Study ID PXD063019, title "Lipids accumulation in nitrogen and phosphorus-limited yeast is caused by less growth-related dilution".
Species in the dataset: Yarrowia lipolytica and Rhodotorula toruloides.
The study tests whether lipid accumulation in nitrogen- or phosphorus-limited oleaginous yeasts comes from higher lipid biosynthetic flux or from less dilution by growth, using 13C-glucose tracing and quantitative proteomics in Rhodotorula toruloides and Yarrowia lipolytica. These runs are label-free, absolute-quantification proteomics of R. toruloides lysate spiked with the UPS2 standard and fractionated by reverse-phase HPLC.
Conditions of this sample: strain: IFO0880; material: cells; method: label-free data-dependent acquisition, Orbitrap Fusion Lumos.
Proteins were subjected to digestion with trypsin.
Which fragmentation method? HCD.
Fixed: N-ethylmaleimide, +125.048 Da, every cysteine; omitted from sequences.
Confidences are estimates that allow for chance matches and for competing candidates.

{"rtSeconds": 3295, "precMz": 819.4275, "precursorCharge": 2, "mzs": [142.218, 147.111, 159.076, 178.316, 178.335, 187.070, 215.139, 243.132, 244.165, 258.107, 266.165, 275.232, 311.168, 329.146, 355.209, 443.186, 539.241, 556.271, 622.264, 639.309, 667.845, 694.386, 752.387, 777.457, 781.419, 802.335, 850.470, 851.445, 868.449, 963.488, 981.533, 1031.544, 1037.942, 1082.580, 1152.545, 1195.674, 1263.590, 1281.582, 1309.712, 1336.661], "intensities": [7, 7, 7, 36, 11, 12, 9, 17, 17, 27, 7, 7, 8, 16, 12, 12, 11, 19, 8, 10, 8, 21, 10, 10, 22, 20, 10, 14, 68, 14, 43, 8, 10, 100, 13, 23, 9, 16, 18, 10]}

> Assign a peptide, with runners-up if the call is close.
DAAANLTISSPLEAHK
Reliability: high, 99%

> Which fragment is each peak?
1082.58 = y10 | 868.45 = y8 | 981.53 = y9 | 258.11 = b3 | 1195.67 = y11 | 781.42 = y7 | 694.39 = y6 | 556.27 = b6 | 1309.71 = y12 | 243.13 = int(LE) | 329.15 = b4 | 187.07 = b2 | 355.21 = y3 | 443.19 = b5 | 539.24 = b6-NH3 | 639.31 = b7-H2O | 752.39 = b8-H2O | 1336.66 = b14-H2O | 215.14 = int(LT) | 159.08 = a2 | 147.11 = y1

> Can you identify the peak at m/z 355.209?
The annotation at m/z 355.209 is y3, which stands for the last 3 residues (AHK), charge 1+.

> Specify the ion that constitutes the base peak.
m/z 1082.580: y10, the last 10 residues (TISSPLEAHK), charge 1+.

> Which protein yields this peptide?
Pre-mRNA-splicing factor RSE1 (Rt10032_c08g3614, A0A511KGV0, Rhodotorula toruloides), residues 168 to 183 (shared; other genes: 3).